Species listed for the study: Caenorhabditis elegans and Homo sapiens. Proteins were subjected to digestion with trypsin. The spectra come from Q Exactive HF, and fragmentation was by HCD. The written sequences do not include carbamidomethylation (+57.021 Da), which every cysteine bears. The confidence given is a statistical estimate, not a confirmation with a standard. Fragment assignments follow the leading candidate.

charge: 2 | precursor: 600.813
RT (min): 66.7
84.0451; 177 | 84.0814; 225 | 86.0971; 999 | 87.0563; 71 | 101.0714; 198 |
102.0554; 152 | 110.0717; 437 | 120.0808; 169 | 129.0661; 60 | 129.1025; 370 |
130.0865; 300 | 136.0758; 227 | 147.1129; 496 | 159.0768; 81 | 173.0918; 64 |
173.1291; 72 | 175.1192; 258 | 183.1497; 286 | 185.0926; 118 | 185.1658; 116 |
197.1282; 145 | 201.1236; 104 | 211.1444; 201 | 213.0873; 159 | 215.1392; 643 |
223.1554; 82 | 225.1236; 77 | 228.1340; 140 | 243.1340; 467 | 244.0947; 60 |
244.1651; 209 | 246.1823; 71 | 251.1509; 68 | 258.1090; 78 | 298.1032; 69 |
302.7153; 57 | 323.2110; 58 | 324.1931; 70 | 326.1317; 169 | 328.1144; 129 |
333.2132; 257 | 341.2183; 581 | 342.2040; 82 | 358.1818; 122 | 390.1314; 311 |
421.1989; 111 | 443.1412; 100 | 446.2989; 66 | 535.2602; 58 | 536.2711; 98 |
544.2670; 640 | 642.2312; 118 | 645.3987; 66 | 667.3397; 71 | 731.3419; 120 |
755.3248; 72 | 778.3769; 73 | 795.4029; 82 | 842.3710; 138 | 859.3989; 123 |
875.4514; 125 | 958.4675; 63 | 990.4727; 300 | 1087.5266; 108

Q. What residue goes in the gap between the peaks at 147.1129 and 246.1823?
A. The step is 99.0694; valine (V) has residue mass 99.0684 and matches it.

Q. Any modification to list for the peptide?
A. No, nothing to report.

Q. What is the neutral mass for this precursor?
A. Mass (neutral) 1199.611 Da, computed as (m/z − 1.00728) × 2.

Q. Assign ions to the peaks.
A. 147.1129 y1 +K, 246.1823 y2 +V, 333.2132 y3 +S, 446.2989 y4 +I, 645.3987 y6 +QA, 875.4514 y8 +DD, 990.4727 y9 +D, 1087.5266 y10 +P, 544.2670 y10^2+, 211.1444 b2 +LP, 755.3248 b7, 129.1025 y1-H2O, 130.0865 y1-NH3, 535.2602 y10-H2O^2+, 183.1497 a2, 328.1144 internal PDD, 443.1412 internal PDDD, 84.0451 Q-NH3 immonium, 84.0814 K-NH3 immonium, 86.0971 L/I immonium, 101.0714 Q immonium

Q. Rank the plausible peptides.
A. LPDDDQAISVK
Certainty: very high
Likely also present: ELVQEM(ox)NPPK (2+), giving 243.1340 b2, 244.1651 y2, 341.2183 y3, 342.2040 b3, 731.3419 y6, 859.3989 y7, 958.4675 y8